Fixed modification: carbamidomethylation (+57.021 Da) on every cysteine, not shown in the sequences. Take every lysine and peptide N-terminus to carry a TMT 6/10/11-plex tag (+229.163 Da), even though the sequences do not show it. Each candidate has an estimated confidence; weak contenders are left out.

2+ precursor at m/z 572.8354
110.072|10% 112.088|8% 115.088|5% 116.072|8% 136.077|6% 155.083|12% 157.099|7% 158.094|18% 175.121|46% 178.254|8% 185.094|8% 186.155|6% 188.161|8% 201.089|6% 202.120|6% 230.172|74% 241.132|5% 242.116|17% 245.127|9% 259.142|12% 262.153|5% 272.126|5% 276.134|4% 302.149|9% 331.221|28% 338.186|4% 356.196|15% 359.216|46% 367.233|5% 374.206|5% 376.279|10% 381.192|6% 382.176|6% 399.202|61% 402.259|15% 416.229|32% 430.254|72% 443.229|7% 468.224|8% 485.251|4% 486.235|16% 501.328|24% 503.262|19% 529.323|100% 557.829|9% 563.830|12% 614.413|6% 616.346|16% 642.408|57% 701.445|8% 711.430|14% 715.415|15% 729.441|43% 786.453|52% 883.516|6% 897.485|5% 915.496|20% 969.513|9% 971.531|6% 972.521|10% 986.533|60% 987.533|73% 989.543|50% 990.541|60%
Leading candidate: EAVISPGSR (99%)
Calculated monoisotopic mass: 1143.6451 Da | Error: +9.7 ppm | Bond coverage: 7 of 8 | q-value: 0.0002 | Protein: 2-succinyl-5-enolpyruvyl-6-hydroxy-3-cyclohexene-1-carboxylate synthase (menD, B8FTY8) | Protein positions: 19-27 | Taxon: Desulfitobacterium hafniense
Peak labels:
175.121 y1
262.153 y2
416.229 y4
503.262 y5
616.346 y6
715.415 y7
786.453 y8
359.216 b1
430.254 b2
529.323 b3
642.408 b4
729.441 b5
883.516 b7
158.094 y1-NH3
245.127 y2-NH3
302.149 y3-NH3
399.202 y4-NH3
485.251 y5-H2O
486.235 y5-NH3
711.430 b5-H2O
331.221 a1
402.259 a2
501.328 a3
614.413 a4
701.445 a5
563.830 prec-H2O++
155.083 internal-PG
157.099 internal-SP-CO
185.094 internal-SP
242.116 internal-SPG
112.088 imm. R-NH3
230.172 tag ion

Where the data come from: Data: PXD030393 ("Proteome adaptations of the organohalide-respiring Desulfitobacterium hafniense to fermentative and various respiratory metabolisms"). The sample was obtained from Desulfitobacterium hafniense DCB-2. Sample conditions: strain: DCB-2; material: cells; extract: OFF-Gel peptide fraction; fraction: 07. The protein sample was treated with trypsin for digestion. MS/MS on Orbitrap Fusion Lumos, fragmentation by HCD.